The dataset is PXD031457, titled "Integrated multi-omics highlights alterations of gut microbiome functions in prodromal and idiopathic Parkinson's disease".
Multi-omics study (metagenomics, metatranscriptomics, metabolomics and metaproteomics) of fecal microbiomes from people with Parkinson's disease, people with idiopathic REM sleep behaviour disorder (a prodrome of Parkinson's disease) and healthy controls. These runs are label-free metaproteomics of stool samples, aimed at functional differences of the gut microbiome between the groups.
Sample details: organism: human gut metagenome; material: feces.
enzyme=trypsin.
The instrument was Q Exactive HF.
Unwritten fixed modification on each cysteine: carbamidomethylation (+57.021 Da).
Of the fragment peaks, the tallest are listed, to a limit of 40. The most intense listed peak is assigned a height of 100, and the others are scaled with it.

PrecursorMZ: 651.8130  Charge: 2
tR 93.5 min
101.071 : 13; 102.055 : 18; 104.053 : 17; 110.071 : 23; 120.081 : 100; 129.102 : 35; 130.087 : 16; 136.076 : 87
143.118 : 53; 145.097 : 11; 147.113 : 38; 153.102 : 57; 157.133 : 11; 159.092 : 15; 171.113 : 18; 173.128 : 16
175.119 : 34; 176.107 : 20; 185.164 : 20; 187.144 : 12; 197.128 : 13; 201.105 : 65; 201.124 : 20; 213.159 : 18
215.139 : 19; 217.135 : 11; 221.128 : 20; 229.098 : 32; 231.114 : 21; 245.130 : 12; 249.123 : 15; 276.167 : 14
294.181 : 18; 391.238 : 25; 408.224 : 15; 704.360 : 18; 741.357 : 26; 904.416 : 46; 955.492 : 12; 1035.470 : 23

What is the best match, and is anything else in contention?
GIPMYGFENFK
Confidence: 99%
Runners-up: -

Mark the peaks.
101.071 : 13 [?]; 102.055 : 18 [imm E]; 104.053 : 17 [imm M]; 110.071 : 23 [?]; 120.081 : 100 [imm F]; 129.102 : 35 [y1-18]; 130.087 : 16 [y1-17]; 136.076 : 87 [imm Y]
143.118 : 53 [a2]; 145.097 : 11 [?]; 147.113 : 38 [y1]; 153.102 : 57 [b2-18]; 157.133 : 11 [?]; 159.092 : 15 [?]; 171.113 : 18 [b2]; 173.128 : 16 [?]
175.119 : 34 [?]; 176.107 : 20 [?]; 185.164 : 20 [?]; 187.144 : 12 [?]; 197.128 : 13 [?]; 201.105 : 65 [?]; 201.124 : 20 [?]; 213.159 : 18 [?]
215.139 : 19 [?]; 217.135 : 11 [?]; 221.128 : 20 [?]; 229.098 : 32 [?]; 231.114 : 21 [?]; 245.130 : 12 [?]; 249.123 : 15 [?]; 276.167 : 14 [?]
294.181 : 18 [y2]; 391.238 : 25 [?]; 408.224 : 15 [y3]; 704.360 : 18 [?]; 741.357 : 26 [y6]; 904.416 : 46 [y7]; 955.492 : 12 [?]; 1035.470 : 23 [?]

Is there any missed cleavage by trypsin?
No.

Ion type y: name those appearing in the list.
y1, y2, y3, y6 and y7.

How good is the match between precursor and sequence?
Calculation gives m/z 651.8130, hence an error of 0.0 ppm.